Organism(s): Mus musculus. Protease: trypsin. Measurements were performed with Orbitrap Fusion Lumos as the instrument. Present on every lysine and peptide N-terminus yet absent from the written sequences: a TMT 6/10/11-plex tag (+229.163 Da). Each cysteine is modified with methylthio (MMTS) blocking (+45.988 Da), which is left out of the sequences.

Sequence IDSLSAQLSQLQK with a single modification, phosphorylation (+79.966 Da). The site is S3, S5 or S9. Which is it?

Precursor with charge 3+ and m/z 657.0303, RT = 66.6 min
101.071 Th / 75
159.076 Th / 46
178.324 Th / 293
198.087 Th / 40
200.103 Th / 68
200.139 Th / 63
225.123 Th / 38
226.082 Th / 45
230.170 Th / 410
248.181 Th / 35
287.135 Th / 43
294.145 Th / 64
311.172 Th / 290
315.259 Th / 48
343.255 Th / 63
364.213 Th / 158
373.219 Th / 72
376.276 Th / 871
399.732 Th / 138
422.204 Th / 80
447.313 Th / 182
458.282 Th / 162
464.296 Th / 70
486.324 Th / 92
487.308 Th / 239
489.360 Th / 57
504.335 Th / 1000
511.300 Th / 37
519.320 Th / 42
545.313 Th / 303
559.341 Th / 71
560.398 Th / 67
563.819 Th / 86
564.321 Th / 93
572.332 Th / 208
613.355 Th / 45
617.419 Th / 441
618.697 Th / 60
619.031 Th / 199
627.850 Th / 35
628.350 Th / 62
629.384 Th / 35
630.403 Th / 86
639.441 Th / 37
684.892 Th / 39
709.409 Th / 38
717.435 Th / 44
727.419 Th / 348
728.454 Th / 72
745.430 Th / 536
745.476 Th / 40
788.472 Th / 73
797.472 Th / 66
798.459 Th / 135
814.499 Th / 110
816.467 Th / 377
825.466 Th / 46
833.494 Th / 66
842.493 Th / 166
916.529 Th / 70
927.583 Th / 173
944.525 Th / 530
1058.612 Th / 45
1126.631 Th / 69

It sits on S9: IDSLSAQLS(ph)QLQK. Checked against b5 at 745.430, b6 at 816.467 and b7 at 944.525: S9 fits, no fit for S5. Evidence: b5 at 745.430, b6 at 816.467 and b7 at 944.525. Fits S9. Does not fit S3.

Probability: 99%
Interpreted peaks: y2 (504.335), y1 (376.276), b5 (745.430), b7 (944.525), y3 (617.419), tag ion (230.170), b6 (816.467), b5-H2O (727.419), b3 (545.313), y2-NH3 (487.308), y6-H3PO4 (927.583), b2 (458.282), b6-H2O (798.459), y5-H3PO4 (814.499), y2-H2O (486.324), imm(Q) (101.071), a6 (788.472), y4-NH3 (728.454), a7 (916.529), y6-H3PO4^2 (464.296), b9-H3PO4 (1126.631), internal AQ (200.103), b1 (343.255), a1 (315.259), internal SA (159.076), a5 (717.435), internal SAQ (287.135), y4 (745.476)